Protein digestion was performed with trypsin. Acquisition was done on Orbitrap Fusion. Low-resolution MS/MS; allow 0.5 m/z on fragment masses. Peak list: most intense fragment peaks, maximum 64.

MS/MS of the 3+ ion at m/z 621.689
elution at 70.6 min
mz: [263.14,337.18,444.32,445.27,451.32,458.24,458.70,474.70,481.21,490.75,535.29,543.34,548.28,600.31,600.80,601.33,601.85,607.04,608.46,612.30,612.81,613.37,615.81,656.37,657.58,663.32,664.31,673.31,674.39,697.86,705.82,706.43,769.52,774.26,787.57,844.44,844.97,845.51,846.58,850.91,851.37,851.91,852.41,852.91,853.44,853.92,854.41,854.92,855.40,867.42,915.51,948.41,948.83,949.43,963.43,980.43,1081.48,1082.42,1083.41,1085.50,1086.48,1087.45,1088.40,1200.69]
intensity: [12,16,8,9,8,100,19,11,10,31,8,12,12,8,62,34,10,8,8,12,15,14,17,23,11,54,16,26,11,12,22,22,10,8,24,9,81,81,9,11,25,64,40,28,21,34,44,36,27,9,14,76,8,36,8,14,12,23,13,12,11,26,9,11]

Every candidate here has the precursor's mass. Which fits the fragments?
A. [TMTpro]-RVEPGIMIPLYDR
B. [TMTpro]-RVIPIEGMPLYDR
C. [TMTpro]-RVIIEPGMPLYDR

[TMTpro]-RVIIEPGMPLYDR, candidate C.

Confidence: near certain, 99%
Assigned peaks: {"337.18": "b(3)++", "458.24": "b(5)++", "474.70": "y(8)++", "535.29": "b(7)++", "543.34": "b(2)-NH3+", "548.28": "y(4)-H2O+", "600.80": "b(8)++", "615.81": "parent-H2O+++", "656.37": "b(3)-NH3+", "663.32": "y(5)+", "664.31": "y(5)+ isotope", "673.31": "b(3)+", "674.39": "b(3)+ isotope", "705.82": "b(10)++", "769.52": "b(4)-NH3+", "787.57": "b(11)++", "844.97": "b(12)++", "851.37": "y(7)+", "915.51": "b(5)+", "948.41": "y(8)+", "1200.69": "b(8)+"}